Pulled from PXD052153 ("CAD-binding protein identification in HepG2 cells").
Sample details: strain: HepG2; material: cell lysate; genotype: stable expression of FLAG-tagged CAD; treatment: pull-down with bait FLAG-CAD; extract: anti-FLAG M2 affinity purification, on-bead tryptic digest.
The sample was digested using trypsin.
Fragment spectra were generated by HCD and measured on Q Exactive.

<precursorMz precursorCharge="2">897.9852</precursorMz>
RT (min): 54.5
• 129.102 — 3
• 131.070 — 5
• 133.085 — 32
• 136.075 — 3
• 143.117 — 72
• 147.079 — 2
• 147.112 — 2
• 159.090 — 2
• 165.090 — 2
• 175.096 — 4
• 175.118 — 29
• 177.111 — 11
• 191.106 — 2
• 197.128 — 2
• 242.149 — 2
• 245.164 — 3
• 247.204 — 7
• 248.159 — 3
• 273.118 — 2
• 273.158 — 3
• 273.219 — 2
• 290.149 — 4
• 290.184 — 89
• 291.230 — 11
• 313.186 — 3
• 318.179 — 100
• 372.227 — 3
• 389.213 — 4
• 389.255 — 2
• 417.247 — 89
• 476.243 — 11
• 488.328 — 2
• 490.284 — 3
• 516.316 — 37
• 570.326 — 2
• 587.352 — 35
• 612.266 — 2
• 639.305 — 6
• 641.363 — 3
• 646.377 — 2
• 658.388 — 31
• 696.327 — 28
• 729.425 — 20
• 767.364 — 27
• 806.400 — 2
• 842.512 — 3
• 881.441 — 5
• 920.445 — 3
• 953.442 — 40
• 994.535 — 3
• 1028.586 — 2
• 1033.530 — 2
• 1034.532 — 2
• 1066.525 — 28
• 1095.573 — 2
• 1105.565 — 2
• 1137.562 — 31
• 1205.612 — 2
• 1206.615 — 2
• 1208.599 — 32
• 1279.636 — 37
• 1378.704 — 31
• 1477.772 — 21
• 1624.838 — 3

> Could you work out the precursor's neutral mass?
Neutral mass: 1793.956 Da; formula: (m/z − 1.00728) × 2.

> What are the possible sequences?
1. (cam)-IFVVAAALWAGYSVDR	fairly high, 90%

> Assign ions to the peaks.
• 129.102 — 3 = ?
• 131.070 — 5 = ?
• 133.085 — 32 = ?
• 136.075 — 3 = imm Y
• 143.117 — 72 = a1
• 147.079 — 2 = ?
• 147.112 — 2 = ?
• 159.090 — 2 = imm W
• 165.090 — 2 = ?
• 175.096 — 4 = ?
• 175.118 — 29 = y1
• 177.111 — 11 = ?
• 191.106 — 2 = ?
• 197.128 — 2 = ?
• 242.149 — 2 = internal-VAA
• 245.164 — 3 = ?
• 247.204 — 7 = ?
• 248.159 — 3 = ?
• 273.118 — 2 = y2-17
• 273.158 — 3 = ?
• 273.219 — 2 = ?
• 290.149 — 4 = ?
• 290.184 — 89 = a2
• 291.230 — 11 = ?
• 313.186 — 3 = internal-VAAA
• 318.179 — 100 = b2
• 372.227 — 3 = ?
• 389.213 — 4 = y3
• 389.255 — 2 = a3
• 417.247 — 89 = b3
• 476.243 — 11 = y4
• 488.328 — 2 = ?
• 490.284 — 3 = ?
• 516.316 — 37 = b4
• 570.326 — 2 = ?
• 587.352 — 35 = b5
• 612.266 — 2 = ?
• 639.305 — 6 = y5
• 641.363 — 3 = ?
• 646.377 — 2 = ?
• 658.388 — 31 = b6
• 696.327 — 28 = y6
• 729.425 — 20 = b7
• 767.364 — 27 = y7
• 806.400 — 2 = ?
• 842.512 — 3 = b8
• 881.441 — 5 = ?
• 920.445 — 3 = ?
• 953.442 — 40 = y8
• 994.535 — 3 = ?
• 1028.586 — 2 = b9
• 1033.530 — 2 = ?
• 1034.532 — 2 = ?
• 1066.525 — 28 = y9
• 1095.573 — 2 = ?
• 1105.565 — 2 = ?
• 1137.562 — 31 = y10
• 1205.612 — 2 = ?
• 1206.615 — 2 = ?
• 1208.599 — 32 = y11
• 1279.636 — 37 = y12
• 1378.704 — 31 = y13
• 1477.772 — 21 = y14
• 1624.838 — 3 = y15

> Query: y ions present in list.
y1, y3, y4, y5, y6, y7, y8, y9, y10, y11, y12, y13, y14 and y15.

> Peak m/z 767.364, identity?
The ion y7 accounts for m/z 767.364: the last 7 residues (AGYSVDR), charge 1+.

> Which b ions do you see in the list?
b2, b3, b4, b5, b6, b7, b8 and b9.

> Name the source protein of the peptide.
Multifunctional protein CAD (CAD, P27708), residues 810 to 825.